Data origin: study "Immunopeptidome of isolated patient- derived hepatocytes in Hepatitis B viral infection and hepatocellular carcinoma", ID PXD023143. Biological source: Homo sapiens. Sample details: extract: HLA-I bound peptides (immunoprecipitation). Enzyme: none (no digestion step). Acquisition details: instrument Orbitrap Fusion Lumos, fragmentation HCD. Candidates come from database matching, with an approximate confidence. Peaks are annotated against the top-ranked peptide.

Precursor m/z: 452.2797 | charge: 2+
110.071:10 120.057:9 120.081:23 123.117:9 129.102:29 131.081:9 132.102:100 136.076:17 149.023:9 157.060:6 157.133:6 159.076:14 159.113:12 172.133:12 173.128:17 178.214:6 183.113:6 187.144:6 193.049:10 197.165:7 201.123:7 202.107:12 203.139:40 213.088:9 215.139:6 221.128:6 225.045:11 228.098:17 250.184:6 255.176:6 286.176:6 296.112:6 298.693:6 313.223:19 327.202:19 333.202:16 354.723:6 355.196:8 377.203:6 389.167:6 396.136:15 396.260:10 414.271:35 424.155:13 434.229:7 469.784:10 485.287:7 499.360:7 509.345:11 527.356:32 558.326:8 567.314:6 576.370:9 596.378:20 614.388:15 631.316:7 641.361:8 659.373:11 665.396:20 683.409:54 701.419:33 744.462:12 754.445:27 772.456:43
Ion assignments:
m/z 132.102: y1 +L
m/z 203.139: y2 +A
m/z 377.203: y4 +SS
m/z 313.223: b3 +KAI
m/z 414.271: b4 +T
m/z 527.356: b5 +I
m/z 614.388: b6 +S
m/z 701.419: b7 +S
m/z 772.456: b8 +A
m/z 183.113: b2-NH3
m/z 396.260: b4-H2O
m/z 509.345: b5-H2O
m/z 255.176: b5-H2O²⁺
m/z 596.378: b6-H2O
m/z 298.693: b6-H2O²⁺
m/z 683.409: b7-H2O
m/z 754.445: b8-H2O
m/z 499.360: a5
m/z 744.462: a8
m/z 131.081: internal SA-CO
m/z 159.076: internal SA
m/z 173.128: internal IS-CO
m/z 187.144: internal IT-CO
m/z 201.123: internal IS
m/z 215.139: internal IT
m/z 286.176: internal AIT
Peptide candidates:
1. KAITISSAL - very strong, 99%
Modifications: none | Molecular formula: C40H74N10O13 | Calculated mass: 902.5437 Da | Precursor mass error: +1.3 ppm | Share of listed intensity explained: 57% | Backbone bonds with an ion: 6 of 8 | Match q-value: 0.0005 | Species: Homo sapiens | Measured neutral mass: 902.545 Da